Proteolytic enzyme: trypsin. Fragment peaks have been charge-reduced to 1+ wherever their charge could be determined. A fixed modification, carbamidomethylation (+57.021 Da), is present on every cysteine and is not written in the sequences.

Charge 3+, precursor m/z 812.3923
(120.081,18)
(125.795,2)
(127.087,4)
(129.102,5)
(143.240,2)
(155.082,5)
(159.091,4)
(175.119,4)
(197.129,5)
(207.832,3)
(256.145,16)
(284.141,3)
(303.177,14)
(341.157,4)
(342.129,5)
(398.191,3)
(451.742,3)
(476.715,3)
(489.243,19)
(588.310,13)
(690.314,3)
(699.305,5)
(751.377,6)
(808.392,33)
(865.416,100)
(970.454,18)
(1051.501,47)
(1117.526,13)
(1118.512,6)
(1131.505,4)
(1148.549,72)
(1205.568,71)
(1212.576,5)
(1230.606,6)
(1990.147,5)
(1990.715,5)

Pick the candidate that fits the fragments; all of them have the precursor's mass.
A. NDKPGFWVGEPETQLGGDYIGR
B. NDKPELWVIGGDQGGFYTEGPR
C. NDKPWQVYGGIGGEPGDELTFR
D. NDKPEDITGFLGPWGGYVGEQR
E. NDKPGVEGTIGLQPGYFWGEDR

NDKPEDITGFLGPWGGYVGEQR, listed as D.

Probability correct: 0.99
Matched peaks: immonium F at 120.081, internal-GP-CO at 127.087, internal-GP at 155.082, immonium W at 159.091, y1 at 175.119, internal-PW-CO at 256.145, internal-PW at 284.141, y2 at 303.177, internal-PED at 342.129, b9-H2O^2+ at 476.715, y4 at 489.243, y5 at 588.310, b6 at 699.305, y6 at 751.377, y7 at 808.392, y8 at 865.416, b9 at 970.454, y9 at 1051.501, b10 at 1117.526, y10-NH3 at 1131.505, y10 at 1148.549, y11 at 1205.568, b11-H2O at 1212.576, b11 at 1230.606